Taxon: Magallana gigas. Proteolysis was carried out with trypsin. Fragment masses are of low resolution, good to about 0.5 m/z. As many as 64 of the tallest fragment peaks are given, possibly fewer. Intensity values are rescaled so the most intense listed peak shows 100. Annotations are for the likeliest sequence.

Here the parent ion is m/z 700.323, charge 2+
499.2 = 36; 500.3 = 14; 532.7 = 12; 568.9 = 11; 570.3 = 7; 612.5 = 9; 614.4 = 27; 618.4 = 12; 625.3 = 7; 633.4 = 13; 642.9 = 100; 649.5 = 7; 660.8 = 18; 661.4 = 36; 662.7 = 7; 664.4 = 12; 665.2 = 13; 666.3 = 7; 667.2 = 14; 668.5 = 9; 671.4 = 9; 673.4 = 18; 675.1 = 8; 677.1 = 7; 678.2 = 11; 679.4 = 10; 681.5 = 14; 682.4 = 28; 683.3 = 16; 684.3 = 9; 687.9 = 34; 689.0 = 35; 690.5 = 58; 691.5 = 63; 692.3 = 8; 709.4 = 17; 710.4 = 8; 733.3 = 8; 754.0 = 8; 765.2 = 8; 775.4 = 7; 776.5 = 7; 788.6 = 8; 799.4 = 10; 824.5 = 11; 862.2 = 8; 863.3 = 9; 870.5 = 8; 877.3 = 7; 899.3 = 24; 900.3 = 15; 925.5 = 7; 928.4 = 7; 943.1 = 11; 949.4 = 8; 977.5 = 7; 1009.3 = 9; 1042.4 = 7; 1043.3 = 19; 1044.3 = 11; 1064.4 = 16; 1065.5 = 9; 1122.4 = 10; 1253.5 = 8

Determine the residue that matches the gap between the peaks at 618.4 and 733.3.
For a gap of 114.9, the match is aspartate (D), with residue mass 115.0.

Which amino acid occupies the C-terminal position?
Lysine, symbol K.

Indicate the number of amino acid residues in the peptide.
Length: 12 residues.

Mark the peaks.
614.4 -> y10++; 618.4 -> y5; 642.9 -> y11++; 667.2 -> b6; 691.5 -> prec-H2O++; 733.3 -> y6; 977.5 -> y8; 1009.3 -> b9; 1064.4 -> y9; 1065.5 -> y9 isotope; 1122.4 -> b10; 1253.5 -> b11

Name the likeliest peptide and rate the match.
1. DGYSDEDKVLMK (99%)